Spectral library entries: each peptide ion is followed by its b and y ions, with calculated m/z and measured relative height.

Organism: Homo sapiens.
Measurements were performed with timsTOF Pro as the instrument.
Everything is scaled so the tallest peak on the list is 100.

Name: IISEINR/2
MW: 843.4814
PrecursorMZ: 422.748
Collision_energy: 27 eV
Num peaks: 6
289.162 22 y2+
402.246 16 y3+
531.289 11 y4+
618.321 100 y5+
670.377 7 b6+
731.405 34 y6+

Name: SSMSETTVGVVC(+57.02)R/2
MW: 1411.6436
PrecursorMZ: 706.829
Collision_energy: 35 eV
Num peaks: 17
335.150 35 y2+
393.144 51 b4+
434.218 58 y3+
522.186 8 b5+
533.286 26 y4+
590.308 93 y5+
623.234 14 b6+
689.376 74 y6+
724.282 38 b7+
790.424 84 y7+
823.350 16 b8+
880.372 34 b9+
891.472 100 y8+
979.440 20 b10+
1020.514 37 y9+
1107.546 62 y10+
1238.587 26 y11+

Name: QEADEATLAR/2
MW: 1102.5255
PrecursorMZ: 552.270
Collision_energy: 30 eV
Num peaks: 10
246.156 39 y2+
329.146 41 b3+
359.240 36 y3+
460.288 31 y4+
531.325 23 y5+
660.367 34 y6+
745.300 15 b7+
775.394 24 y7+
846.432 100 y8+
975.474 27 y9+

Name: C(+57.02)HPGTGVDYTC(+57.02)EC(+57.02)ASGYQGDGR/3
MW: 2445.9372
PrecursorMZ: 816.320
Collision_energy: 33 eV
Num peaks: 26
298.097 22 b2+
404.189 38 y4+
455.704 34 y9++
532.247 32 y5+
535.720 30 y10++
610.240 23 b6+
689.264 43 b12++
695.311 19 y6+
709.309 9 b7+
752.332 45 y7+
769.279 37 b13++
804.797 29 b14++
824.336 8 b8+
839.364 43 y8+
848.313 100 b15++
910.401 37 y9+
958.356 65 b17++
987.399 12 b9+
1022.385 28 b18++
1050.896 39 b19++
1070.432 25 y10+
1088.447 41 b10+
1108.409 31 b20++
1248.477 20 b11+
1359.505 22 y12+
1377.520 22 b12+

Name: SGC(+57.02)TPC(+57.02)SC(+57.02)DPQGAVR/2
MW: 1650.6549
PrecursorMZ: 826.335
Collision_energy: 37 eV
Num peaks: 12
503.192 71 b5+
530.305 55 y5+
627.357 100 y6+
663.223 45 b6+
750.255 31 b7+
902.415 66 y8+
910.285 31 b8+
989.447 53 y9+
1025.312 41 b9+
1149.478 41 y10+
1246.530 59 y11+
1378.482 42 b13+